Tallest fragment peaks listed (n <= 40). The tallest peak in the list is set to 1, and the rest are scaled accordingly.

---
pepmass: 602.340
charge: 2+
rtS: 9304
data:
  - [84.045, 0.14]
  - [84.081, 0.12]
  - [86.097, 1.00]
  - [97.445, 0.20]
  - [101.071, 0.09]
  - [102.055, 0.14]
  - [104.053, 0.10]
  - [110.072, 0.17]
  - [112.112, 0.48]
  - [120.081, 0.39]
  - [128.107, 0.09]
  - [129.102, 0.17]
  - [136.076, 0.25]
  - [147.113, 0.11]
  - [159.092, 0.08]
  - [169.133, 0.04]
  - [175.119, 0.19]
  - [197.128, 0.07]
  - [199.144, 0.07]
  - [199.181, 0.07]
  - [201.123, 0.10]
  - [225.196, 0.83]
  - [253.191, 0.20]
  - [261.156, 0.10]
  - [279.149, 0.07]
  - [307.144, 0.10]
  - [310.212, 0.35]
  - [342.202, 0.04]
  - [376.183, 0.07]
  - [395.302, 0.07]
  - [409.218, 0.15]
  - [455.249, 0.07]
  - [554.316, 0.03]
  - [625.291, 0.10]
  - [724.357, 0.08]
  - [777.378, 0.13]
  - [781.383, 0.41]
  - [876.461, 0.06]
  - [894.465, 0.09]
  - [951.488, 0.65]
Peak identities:
  175.12 y1 +R
  409.22 y3 +FS
  625.29 y5 +TD
  724.36 y6 +V
  781.38 y7 +G
  894.47 y8 +L
  951.49 y9 +G
  253.19 b2 +[Delta:H(2)C(2)]-LL
  310.21 b3 +G
  876.46 y8-H2O
  112.11 a1
  225.20 a2
  201.12 VT internal
  86.10 imm L/I
  120.08 imm F
Potential peptides:
* [Delta:H(2)C(2)]-LLGLGVTDFSR (confidence 80%)
* other (confidence 20%)

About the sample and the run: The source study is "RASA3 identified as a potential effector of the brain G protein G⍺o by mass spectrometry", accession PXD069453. The analysed material came from Mus musculus. Protease for the digest: trypsin. Instrument and fragmentation method: Q Exactive Plus, HCD.